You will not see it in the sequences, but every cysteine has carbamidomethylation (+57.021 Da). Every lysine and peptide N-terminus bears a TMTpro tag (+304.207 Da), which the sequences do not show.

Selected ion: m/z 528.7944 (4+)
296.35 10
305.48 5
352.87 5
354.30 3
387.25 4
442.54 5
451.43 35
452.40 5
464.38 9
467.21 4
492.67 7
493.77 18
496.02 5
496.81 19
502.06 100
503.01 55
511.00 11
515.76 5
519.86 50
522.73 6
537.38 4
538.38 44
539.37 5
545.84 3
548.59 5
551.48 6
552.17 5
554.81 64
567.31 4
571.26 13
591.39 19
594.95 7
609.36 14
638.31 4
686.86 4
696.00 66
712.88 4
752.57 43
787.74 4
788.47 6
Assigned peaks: 451.43 [y1 +K], 538.38 [y2 +S], 609.36 [y3 +A], 554.81 [y8^2+], 551.48 [b8^2+], 594.95 [b9^2+ +S], 696.00 [b11^2+ +SD], 752.57 [b12^2+ +L], 591.39 [y3-18], 493.77 [b7-18^2+], 452.40 [y1 iso1]
Candidates, best first: {"HPPAPAEPSSDLASK": 0.99}
Formula: C81[13C]14H152N20[15N]4O29
Precursor mass error: -1.1 ppm
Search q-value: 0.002
Measured neutral mass: 2111.148 Da

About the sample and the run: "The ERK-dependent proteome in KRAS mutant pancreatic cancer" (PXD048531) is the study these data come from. Organism: Homo sapiens. Conditions of this sample: material: cultured cells; health: pancreatic ductal adenocarcinoma (KRAS mutant); extract: total peptides (global proteome); multiplexed conditions: SCH772984 1 uM vs vehicle (DMSO), 1 h and 24 h; fraction: 15. The proteins underwent trypsin digestion. The fragmentation method was CID, and the measurements were made on Orbitrap Fusion Lumos. Fragment masses are of low resolution, good to about 0.5 m/z.